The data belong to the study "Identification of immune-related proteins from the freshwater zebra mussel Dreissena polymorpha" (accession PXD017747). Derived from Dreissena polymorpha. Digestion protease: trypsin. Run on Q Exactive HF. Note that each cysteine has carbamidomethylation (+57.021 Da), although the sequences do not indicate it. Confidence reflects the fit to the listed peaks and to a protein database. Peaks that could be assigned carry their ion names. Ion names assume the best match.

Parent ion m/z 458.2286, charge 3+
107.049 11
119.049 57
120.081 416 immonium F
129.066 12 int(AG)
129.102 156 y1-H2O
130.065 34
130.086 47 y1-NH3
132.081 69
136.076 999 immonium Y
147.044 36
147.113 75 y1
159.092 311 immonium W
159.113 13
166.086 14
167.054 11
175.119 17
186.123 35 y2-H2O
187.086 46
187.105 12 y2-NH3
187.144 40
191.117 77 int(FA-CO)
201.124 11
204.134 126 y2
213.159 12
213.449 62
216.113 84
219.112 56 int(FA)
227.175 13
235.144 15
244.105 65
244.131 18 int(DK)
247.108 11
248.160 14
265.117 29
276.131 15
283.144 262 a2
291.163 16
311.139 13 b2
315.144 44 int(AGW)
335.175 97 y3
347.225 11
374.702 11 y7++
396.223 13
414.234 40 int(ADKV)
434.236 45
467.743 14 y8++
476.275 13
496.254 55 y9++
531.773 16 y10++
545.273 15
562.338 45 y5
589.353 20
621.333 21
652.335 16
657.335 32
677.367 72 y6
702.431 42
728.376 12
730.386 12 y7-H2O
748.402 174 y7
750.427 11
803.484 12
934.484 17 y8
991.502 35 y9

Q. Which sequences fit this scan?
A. YFAGWADKVMGK
Match confidence: 99%

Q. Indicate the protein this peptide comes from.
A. Omega-crystallin (DPMN_143512, A0A9D4GGH5), residues 127 to 138.

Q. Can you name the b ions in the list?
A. b2.

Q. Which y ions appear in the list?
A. y1, y2, y3, y5, y6, y7, y8, y9 and y10.